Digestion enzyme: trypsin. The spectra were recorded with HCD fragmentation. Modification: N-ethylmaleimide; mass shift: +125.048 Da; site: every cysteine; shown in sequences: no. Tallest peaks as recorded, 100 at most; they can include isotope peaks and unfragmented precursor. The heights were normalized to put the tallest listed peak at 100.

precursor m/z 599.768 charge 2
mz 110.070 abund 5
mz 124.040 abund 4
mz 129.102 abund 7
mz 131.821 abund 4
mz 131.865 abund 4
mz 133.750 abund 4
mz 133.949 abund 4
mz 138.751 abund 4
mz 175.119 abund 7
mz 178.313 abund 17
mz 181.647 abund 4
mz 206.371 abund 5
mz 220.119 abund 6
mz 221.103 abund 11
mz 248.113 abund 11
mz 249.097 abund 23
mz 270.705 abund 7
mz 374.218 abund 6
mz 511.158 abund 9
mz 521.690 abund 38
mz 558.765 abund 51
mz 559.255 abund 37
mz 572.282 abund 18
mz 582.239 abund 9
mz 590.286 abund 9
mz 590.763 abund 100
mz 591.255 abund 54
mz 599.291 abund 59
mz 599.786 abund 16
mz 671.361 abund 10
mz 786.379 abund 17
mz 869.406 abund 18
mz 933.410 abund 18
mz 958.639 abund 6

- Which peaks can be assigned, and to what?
  y1+ +R (175.119) | y4+ +YFS (572.282) | y6+ +DV (786.379) | y7+ +M(ox) (933.410) | b2-H2O+ (248.113) | b2-NH3+ (249.097) | b4-NH3+ (511.158) | parent-H2O++ (590.763) | parent-NH3++ (591.255) | H immonium (110.070)

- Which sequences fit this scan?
  QHM(ox)DVYFSR (prob. 99%)

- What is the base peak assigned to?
  m/z 590.763 is parent-H2O++: the whole peptide after loss of water.